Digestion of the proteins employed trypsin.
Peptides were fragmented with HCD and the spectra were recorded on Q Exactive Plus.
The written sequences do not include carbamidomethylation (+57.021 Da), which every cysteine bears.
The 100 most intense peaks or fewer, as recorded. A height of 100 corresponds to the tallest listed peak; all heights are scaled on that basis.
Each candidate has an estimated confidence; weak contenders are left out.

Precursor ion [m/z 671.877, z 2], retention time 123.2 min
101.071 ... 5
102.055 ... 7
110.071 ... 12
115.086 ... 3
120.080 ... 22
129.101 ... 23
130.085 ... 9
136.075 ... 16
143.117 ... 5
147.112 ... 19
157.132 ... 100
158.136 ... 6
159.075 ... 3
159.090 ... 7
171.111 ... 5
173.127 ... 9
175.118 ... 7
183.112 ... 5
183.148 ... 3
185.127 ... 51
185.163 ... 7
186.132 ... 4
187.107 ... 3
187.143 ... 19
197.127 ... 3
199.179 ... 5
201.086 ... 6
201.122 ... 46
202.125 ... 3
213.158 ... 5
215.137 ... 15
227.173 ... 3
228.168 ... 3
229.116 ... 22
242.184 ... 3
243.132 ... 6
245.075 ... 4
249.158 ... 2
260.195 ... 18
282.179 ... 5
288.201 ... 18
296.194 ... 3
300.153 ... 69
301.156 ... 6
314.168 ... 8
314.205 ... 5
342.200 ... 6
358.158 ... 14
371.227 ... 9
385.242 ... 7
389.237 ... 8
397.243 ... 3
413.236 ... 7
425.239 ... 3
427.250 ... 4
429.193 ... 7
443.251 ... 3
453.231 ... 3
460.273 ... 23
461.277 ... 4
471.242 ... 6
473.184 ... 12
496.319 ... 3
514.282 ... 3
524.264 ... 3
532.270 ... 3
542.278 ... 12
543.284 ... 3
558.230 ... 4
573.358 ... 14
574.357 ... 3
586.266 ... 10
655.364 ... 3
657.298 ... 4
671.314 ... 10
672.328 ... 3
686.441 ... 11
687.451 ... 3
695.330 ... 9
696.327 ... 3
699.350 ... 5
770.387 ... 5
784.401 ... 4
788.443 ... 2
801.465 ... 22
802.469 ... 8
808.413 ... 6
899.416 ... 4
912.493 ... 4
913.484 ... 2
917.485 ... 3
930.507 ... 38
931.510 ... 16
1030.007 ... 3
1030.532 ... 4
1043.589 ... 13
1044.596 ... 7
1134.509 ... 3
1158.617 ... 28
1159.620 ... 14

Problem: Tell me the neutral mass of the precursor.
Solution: From (m/z − 1.00728) × 2 we get 1341.739 Da.

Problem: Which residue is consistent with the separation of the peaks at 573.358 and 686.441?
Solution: Gap 113.083: leucine or isoleucine (L/I), residue mass 113.084.

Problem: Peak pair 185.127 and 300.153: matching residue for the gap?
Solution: Between the peaks lies a gap of 115.026, matching asparagine (N) with deamidation, for which the residue mass is 115.027.

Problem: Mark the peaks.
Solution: immonium E (102.055), y1-H2O (129.101), y1-NH3 (130.085), y1 (147.112), a2 (157.132), a2 13C (158.136), b2 (185.127), b2 13C (186.132), II-CO internal (199.179), AE internal (201.086), LN[Deamidated]-CO internal (201.122), LN[Deamidated]-CO internal 13C (202.125), IE-CO internal (215.137), II internal (227.173), LN[Deamidated] internal (229.116), y2-H2O (242.184), IE internal (243.132), EN[Deamidated] internal (245.075), y2 (260.195), b3 (300.153), b3 13C (301.156), IAE internal (314.168), LN[Deamidated]I internal (342.200), N[Deamidated]IE internal (358.158), y3-H2O (371.227), a4 (385.242), y3 (389.237), b4 (413.236), IIAE internal (427.250), y4-NH3 (443.251), y4 (460.273), y4 13C (461.277), LN[Deamidated]IE internal (471.242), N[Deamidated]IEN[Deamidated] internal (473.184), a5 (514.282), b5-H2O (524.264), b5 (542.278), b5 13C (543.284), y5 (573.358), y5 13C (574.357), b6 (657.298), y6 (686.441), b7 (770.387), y7 (801.465), y7 13C (802.469), y8-H2O (912.493), y8-NH3 (913.484), y8 (930.507), y8 13C (931.510), y9 (1043.589), y9 13C (1044.596), y10 (1158.617), y10 13C (1159.620)

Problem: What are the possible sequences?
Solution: ALN[Deamidated]IEN[Deamidated]IIAEIK
Posterior probability: 0.99

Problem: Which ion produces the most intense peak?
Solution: Identity of m/z 157.132: a2 - the first 2 residues (AL), charge 1+, minus CO.

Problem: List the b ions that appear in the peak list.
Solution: b2, b3, b4, b5, b6 and b7.

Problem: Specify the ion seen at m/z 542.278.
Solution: That's b5 at m/z 542.278, in other words the first 5 residues (ALNIE), charge 1+.

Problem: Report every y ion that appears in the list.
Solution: y1, y2, y3, y4, y5, y6, y7, y8, y9 and y10.